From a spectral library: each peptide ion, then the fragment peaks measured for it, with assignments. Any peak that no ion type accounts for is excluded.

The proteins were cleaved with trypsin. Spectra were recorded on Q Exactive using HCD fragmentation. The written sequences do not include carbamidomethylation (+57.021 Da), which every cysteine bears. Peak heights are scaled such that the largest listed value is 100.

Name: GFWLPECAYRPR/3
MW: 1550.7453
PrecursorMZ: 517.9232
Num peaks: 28
120.081 36 imm F
136.075 4 imm Y
159.091 61 imm W
175.118 5 y1
177.102 28 a2
187.086 7 b2-H2O
199.107 6 PE-CO internal
205.097 5 b2
227.102 7 PE internal
272.174 17 y2
300.170 3 WL internal
387.133 2 PEC internal
391.176 7 b3
411.705 10 y6^2
476.226 5 y7^2
516.239 9 y8-NH3^2
524.753 100 y8^2
572.784 2 y9-NH3^2
574.311 2 y4-NH3
581.294 26 y9^2
645.347 2 y5-NH3
674.334 14 y10^2
805.376 5 y6-NH3
822.402 3 y6
934.419 2 y7-NH3
951.445 2 y7
1031.475 3 y8-NH3
1048.498 4 y8
How sure: 0.99

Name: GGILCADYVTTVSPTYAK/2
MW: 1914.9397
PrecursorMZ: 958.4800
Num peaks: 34
133.043 7 imm C(cam)
136.076 18 imm Y
147.113 13 y1
181.097 7 PT-H2O internal
199.108 7 PT internal
200.139 17 a3
201.123 7 y2-NH3
204.080 8 CA-CO internal
218.150 14 y2
228.134 100 b3
232.075 12 CA internal
274.122 22 LC internal
313.223 16 a4
341.218 24 b4
344.161 7 PTY-H2O internal
347.102 37 CAD internal
362.171 8 PTY internal
381.213 20 y3
433.208 11 PTYA internal
449.203 9 ADYV internal
460.185 13 LCAD internal
482.261 6 y4
510.166 10 CADY internal
561.304 7 y5-H2O
579.314 84 y5
666.346 85 y6
765.414 20 y7
866.461 26 y8
967.509 72 y9
1066.579 38 y10
1229.642 23 y11
1344.668 33 y12
1415.706 32 y13
1575.737 25 y14
How sure: 0.99